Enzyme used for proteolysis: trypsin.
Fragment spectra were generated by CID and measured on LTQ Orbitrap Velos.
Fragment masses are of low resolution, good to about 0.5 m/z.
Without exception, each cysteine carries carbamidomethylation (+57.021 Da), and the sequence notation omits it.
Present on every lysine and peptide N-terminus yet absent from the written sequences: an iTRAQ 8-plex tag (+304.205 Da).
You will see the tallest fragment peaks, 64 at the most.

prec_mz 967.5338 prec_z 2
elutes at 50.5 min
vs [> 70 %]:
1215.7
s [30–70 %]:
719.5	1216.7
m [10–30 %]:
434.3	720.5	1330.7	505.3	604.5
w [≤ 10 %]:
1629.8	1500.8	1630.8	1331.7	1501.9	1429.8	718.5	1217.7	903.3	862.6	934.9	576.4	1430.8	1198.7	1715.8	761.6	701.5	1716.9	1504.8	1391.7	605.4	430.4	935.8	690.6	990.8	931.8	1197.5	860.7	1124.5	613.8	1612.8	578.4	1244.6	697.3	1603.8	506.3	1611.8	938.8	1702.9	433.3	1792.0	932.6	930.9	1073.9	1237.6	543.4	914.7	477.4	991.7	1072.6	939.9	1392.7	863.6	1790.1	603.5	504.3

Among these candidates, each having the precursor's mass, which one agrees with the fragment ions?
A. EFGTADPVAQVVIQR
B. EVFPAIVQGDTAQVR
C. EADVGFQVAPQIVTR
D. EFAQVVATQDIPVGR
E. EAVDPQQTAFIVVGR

E: EAVDPQQTAFIVVGR. Matched ions (b and y): 4 for A, 4 for B, 7 for C, 4 for D and 20 for E.

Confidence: high, 99%
Fragment assignments:
ion	m/z
y4	430.4
b1	434.3
b2	505.3
b2 isotope	506.3
y5	543.4
a3	576.4
b3	604.5
b3 isotope	605.4
y6	690.6
b4-H2O	701.5
b4	719.5
b4 isotope	720.5
y7	761.6
y8	862.6
y8 isotope	863.6
y9	990.8
y9 isotope	991.7
b7	1072.6
y11-NH3	1198.7
y11	1215.7
y11 isotope	1216.7
y12	1330.7
y12 isotope	1331.7
b10	1391.7
b10 isotope	1392.7
y13	1429.8
y13 isotope	1430.8
y14	1500.8
y14 isotope	1501.9
b11	1504.8